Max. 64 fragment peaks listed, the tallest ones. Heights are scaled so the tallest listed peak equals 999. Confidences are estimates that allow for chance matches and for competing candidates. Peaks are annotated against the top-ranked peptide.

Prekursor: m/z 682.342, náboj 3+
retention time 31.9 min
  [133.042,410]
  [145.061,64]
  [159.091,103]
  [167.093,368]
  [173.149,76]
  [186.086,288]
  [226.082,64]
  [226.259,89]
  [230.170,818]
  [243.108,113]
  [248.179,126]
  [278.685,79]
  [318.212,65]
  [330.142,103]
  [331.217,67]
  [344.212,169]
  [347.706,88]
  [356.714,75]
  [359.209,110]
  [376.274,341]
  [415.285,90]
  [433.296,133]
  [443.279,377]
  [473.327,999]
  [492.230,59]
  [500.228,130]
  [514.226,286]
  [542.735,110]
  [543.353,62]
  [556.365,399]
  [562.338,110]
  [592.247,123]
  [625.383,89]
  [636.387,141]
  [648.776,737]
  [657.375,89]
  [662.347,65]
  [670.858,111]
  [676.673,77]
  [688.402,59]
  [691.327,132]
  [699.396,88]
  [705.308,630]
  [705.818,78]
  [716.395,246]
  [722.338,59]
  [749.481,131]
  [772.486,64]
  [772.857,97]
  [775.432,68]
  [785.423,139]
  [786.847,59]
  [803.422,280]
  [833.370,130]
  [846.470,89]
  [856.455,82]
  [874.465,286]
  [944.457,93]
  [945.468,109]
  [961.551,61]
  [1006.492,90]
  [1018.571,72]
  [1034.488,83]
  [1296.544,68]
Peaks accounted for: 376.274 (y1 +K(tmt)) | 473.327 (y2 +P) | 636.387 (y3 +Y) | 749.481 (y4 +L) | 961.551 (y6 +PD) | 1018.571 (y7 +G) | 670.858 (y9++ +QH(cam)) | 359.209 (b1 +(tmt)-E) | 705.308 (b4 +AC(cam)D) | 833.370 (b5 +Q) | 514.226 (b6++ +H(cam)) | 542.735 (b7++ +G) | 1296.544 (b9 +PD) | 648.776 (b9++) | 786.847 (b11++ +LY) | 662.347 (y9-NH3++) | 331.217 (a1) | 676.673 (parent-NH3+++) | 133.042 (imm C(cam)) | 230.170 (tag ion)
Candidates, best first:
#1 (tmt)-EAC(cam)DQH(cam)GPDLYPK(tmt) 90%
PTMs: a TMT 6/10/11-plex tag on the N-terminus, carbamidomethylation on C3, carbamidomethylation on H6 and a TMT 6/10/11-plex tag on K13; Elemental formula: C83[13C]8H139N21[15N]2O28S; Bonds covered: 9 of 12; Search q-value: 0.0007; Observed mass: 2044.004 Da; Residues the ladder does not order: A2-D4, P8-D9

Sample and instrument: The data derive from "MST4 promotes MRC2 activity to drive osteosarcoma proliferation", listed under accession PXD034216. Sample source (organism): Homo sapiens. Sample conditions: strain: SaOS-2; material: osteosarcoma cells; tmt mix: MST4 overexpression and empty vector control, three replicates each. Proteins were cut into peptides with trypsin. The peptide ions were fragmented by HCD; the mass spectrometer was Orbitrap Fusion.